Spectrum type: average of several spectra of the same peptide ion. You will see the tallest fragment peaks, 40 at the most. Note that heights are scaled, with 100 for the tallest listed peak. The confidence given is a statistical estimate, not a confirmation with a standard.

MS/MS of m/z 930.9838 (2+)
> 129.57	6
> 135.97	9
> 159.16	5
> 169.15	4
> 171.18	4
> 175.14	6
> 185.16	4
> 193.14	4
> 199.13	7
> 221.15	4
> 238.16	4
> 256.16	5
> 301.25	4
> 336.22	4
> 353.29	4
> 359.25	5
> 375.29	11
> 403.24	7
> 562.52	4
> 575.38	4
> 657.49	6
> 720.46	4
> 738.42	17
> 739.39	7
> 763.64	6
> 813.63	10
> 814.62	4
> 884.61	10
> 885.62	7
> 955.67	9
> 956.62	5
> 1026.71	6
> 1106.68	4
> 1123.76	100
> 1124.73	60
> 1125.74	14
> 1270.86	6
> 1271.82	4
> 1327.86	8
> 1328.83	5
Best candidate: GYDPTGFPAAAGVANILAR 0.99
Chemical formula: C84H129N23O25 | Cleavages seen: 12 of 18
Interpreted peaks:
| m/z | ion |
|---|---|
| 175.14 | y(1) |
| 359.25 | y(3) |
| 657.49 | y(6) |
| 813.63 | y(8) |
| 884.61 | y(9) |
| 955.67 | y(10) |
| 1026.71 | y(11) |
| 1123.76 | y(12) |
| 562.52 | y(12) 2+ |
| 1270.86 | y(13) |
| 1327.86 | y(14) |
| 763.64 | y(16) 2+ |
| 221.15 | b(2) |
| 336.22 | b(3) |
| 738.42 | b(7) |
| 1106.68 | y(12)-NH3 |
| 720.46 | b(7)-H2O |
| 193.14 | a(2) |
| 135.97 | immonium Y |
| 739.39 | b(7) iso1 |
| 814.62 | y(8) iso1 |
| 885.62 | y(9) iso1 |
| 956.62 | y(10) iso1 |
| 1124.73 | y(12) iso1 |
| 1271.82 | y(13) iso1 |
| 1328.83 | y(14) iso1 |

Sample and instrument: Taxon: Zea mays. Fragmentation type: HCD. Fragment tolerance: 0.5 m/z.